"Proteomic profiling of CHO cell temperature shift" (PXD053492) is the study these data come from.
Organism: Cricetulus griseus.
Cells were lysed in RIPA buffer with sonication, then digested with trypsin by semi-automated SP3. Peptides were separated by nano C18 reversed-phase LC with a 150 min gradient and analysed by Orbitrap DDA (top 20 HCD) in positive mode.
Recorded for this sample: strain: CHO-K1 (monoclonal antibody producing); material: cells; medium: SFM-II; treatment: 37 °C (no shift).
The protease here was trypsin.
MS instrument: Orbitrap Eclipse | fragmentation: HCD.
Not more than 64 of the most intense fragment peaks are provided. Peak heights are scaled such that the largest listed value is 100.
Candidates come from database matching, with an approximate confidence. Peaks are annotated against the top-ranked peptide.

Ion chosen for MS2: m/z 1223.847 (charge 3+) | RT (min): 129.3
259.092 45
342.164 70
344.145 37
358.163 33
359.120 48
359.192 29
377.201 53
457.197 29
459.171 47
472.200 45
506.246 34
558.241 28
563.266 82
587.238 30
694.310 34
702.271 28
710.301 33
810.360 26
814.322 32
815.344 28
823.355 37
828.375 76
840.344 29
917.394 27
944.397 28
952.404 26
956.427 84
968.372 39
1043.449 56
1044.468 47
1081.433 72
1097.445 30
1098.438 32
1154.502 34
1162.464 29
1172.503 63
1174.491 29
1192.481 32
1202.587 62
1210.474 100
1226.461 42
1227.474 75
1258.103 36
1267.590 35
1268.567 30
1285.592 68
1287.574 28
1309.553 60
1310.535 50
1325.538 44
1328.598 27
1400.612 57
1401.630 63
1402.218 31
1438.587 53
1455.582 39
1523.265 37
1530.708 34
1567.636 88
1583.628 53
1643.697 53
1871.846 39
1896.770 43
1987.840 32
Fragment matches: no assignments
Shortlist: unassigned
Precursor neutral mass: 3668.519 Da